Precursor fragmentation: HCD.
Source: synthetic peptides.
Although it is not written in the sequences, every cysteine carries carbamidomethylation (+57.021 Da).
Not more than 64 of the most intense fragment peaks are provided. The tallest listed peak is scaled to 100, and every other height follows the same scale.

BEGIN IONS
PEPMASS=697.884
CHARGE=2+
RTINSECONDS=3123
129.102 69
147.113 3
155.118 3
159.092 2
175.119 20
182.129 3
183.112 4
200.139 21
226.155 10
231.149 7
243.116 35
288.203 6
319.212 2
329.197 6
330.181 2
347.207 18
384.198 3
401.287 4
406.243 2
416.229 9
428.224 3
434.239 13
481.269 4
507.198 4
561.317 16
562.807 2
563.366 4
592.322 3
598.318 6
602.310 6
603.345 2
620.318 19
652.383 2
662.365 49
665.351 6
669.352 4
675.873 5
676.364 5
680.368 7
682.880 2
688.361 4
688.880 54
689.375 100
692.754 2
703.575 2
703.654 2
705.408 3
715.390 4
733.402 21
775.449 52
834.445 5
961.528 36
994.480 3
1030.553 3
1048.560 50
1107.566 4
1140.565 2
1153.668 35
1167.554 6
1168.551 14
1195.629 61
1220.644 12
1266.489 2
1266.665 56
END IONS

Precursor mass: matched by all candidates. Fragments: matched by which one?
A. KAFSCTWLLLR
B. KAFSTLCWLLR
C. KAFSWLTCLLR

C = KAFSWLTCLLR. Ion matches (b and y): 15 for A, 15 for B and 21 for C.

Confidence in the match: very strong
Peak annotations:
m/z 159.092: Imm-W
m/z 175.119: y1
m/z 182.129: b2-H2O
m/z 183.112: b2-NH3
m/z 200.139: b2
m/z 288.203: y2
m/z 319.212: a3
m/z 329.197: b3-H2O
m/z 330.181: b3-NH3
m/z 347.207: b3
m/z 401.287: y3
m/z 406.243: a4
m/z 416.229: b4-H2O
m/z 434.239: b4
m/z 481.269: y7++
m/z 561.317: y4
m/z 592.322: a5
m/z 598.318: y9++
m/z 602.310: b5-H2O
m/z 620.318: b5
m/z 662.365: y5
m/z 688.880: parent-H2O++
m/z 689.375: parent-NH3++
m/z 705.408: a6
m/z 715.390: b6-H2O
m/z 733.402: b6
m/z 775.449: y6
m/z 834.445: b7
m/z 961.528: y7
m/z 994.480: b8
m/z 1030.553: y8-H2O
m/z 1048.560: y8
m/z 1107.566: b9
m/z 1195.629: y9
m/z 1220.644: b10
m/z 1266.665: y10